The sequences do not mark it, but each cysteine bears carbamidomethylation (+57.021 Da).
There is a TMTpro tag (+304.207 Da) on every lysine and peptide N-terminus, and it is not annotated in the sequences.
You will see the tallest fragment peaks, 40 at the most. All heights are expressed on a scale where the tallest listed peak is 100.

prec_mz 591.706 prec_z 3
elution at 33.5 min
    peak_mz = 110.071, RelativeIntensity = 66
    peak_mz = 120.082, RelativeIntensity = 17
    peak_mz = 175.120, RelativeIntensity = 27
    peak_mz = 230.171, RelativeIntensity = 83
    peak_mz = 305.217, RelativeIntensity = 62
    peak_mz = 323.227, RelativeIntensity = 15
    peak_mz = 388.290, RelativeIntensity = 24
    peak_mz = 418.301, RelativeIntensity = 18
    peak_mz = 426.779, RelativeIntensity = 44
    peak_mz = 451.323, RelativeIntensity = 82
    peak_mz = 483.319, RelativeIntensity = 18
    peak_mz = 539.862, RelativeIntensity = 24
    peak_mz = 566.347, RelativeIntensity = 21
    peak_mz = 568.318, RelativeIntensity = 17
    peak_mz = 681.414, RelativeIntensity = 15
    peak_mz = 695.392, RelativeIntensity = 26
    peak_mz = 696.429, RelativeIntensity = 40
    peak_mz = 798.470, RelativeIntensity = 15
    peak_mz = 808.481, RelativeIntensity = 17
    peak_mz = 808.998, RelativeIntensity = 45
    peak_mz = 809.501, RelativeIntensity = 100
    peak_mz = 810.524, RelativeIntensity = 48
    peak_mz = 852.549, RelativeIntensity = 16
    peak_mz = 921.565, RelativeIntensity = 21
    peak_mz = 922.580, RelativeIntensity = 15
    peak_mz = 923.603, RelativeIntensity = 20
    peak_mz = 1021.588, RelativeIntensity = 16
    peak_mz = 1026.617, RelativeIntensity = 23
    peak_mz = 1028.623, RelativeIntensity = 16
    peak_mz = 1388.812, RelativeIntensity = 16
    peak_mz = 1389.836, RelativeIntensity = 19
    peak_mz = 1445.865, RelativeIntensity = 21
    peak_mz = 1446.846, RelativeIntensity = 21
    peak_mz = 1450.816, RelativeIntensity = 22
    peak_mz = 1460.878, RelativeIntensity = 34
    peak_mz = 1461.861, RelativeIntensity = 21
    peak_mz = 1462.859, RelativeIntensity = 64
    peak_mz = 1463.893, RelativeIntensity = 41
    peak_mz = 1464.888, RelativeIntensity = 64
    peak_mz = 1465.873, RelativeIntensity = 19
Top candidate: KDLLEDK
Assignment confidence: very strong, 99%
Mods: only the fixed ones
Molecular formula: C61[13C]21H140N12[15N]6O23
Cleavages seen: 5 of 6
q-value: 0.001
Protein's organism: Mus musculus
Observed mass: 1772.096 Da
Stretches of unproven order: K1-D2
Matched peaks:
mz,ion
305.22,whole tag
426.78,b2^2
451.32,y1
483.32,b3^2
539.86,b4^2
566.35,y2
695.39,y3
808.48,y4
852.55,b2
921.57,y5

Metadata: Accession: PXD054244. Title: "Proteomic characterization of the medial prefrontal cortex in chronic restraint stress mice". Sample organism: Mus musculus. Experimental condition: material: medial prefrontal cortex. The sample was digested using trypsin. The instrument in this experiment was Orbitrap Fusion Lumos.